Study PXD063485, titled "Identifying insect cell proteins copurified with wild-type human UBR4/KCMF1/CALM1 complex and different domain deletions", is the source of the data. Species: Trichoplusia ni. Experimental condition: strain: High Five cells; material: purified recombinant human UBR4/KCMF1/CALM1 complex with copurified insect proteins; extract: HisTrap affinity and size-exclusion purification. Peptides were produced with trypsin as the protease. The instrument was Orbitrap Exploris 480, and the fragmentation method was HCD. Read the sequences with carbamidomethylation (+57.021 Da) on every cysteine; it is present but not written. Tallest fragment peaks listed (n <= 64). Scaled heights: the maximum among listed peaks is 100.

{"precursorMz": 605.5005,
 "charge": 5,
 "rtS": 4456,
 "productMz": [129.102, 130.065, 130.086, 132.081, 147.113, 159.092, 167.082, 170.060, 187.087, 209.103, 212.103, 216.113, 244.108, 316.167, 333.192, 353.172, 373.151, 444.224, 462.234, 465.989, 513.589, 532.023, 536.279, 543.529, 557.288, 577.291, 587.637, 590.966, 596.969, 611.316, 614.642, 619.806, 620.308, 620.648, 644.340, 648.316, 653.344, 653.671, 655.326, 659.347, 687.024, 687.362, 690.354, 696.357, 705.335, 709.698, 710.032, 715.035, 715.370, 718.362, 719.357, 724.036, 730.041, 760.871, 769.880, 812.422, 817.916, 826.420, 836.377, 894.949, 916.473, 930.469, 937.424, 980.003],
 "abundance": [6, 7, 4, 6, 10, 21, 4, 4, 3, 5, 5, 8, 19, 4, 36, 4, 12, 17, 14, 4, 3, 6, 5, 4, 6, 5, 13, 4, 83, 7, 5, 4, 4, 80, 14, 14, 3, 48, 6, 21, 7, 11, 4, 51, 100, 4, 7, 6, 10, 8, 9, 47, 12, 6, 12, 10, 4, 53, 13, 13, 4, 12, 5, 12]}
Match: EGMLRRQHTEAQTLHAVQTMGWEWK [very high]
Modified residues: none
Molecular formula: C131H203N41O38S2
Calculated mass: 3022.4654 Da
Precursor mass error: +0.2 ppm
Explained intensity: 74%
Backbone bonds with an ion: 15 of 24
Protein match: Ankyrin repeat domain-containing protein 11 isoform X1 (LOC113494010, A0A7E5VHW3)
Position in protein: 769-793
Organism: Trichoplusia ni
Observed mass: 3022.466 Da
Residues whose order the peaks leave open: E1-E10
Peak identities:
m/z 129.102: y1-H2O
m/z 130.086: y1-NH3
m/z 147.113: y1
m/z 159.092: immonium W
m/z 209.103: internal-HA
m/z 216.113: internal-GW-CO
m/z 244.108: internal-GW
m/z 316.167: y2-NH3
m/z 333.192: y2
m/z 353.172: y5^2+
m/z 373.151: internal-GWE
m/z 444.224: y3-H2O
m/z 462.234: y3
m/z 513.589: b13^3+
m/z 596.969: b15^3+
m/z 619.806: b10^2+
m/z 620.308: b10^2+ isotope
m/z 620.648: b16^3+
m/z 648.316: y4
m/z 653.671: b17^3+
m/z 655.326: b11^2+
m/z 696.357: b18^3+
m/z 705.335: y5
m/z 719.357: b12^2+
m/z 730.041: b19^3+
m/z 760.871: b13-H2O^2+
m/z 769.880: b13^2+
m/z 826.420: b14^2+
m/z 836.377: y6
m/z 894.949: b15^2+
m/z 930.469: b16^2+
m/z 937.424: y7
m/z 980.003: b17^2+